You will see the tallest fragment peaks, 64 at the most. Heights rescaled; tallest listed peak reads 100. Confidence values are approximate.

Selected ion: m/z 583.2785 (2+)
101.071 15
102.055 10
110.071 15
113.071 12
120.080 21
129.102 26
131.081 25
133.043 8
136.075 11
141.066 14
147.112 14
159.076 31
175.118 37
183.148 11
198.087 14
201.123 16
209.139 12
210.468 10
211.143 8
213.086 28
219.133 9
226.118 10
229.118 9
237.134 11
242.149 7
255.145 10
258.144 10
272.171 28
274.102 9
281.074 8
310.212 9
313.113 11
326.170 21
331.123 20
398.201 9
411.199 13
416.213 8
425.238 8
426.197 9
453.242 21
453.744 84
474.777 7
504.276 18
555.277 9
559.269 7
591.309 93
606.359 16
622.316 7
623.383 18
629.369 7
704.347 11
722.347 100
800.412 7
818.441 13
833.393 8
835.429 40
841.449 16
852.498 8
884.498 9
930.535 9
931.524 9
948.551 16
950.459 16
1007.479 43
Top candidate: GTGDLMSSLER
Match probability: 99%
Modifications: none; Theoretical neutral mass: 1164.5445 Da; Error: -1.7 ppm; Bonds covered: 7 of 10; Protein: Phosphatidylinositol-binding clathrin assembly protein LAP-like (LOC116291322, A0A6P8HNZ9); Observed mass: 1164.542 Da
Fragment annotation:
175.118,y1
504.276,y4
591.309,y5
722.347,y6
835.429,y7
950.459,y8
1007.479,y9
159.076,b2
331.123,b4
141.066,b2-H2O
198.087,b3-H2O
313.113,b4-H2O
426.197,b5-H2O
131.081,a2
201.123,int. SL
229.118,int. DL
274.102,int. TGD
102.055,E immonium

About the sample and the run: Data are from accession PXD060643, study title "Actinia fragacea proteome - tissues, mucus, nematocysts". This one is from Actinia fragacea. Recorded for this sample: extract: SDT buffer protein extract, trypsin digest. Enzyme used for proteolysis: trypsin. The spectra come from Q Exactive HF, and fragmentation was by HCD.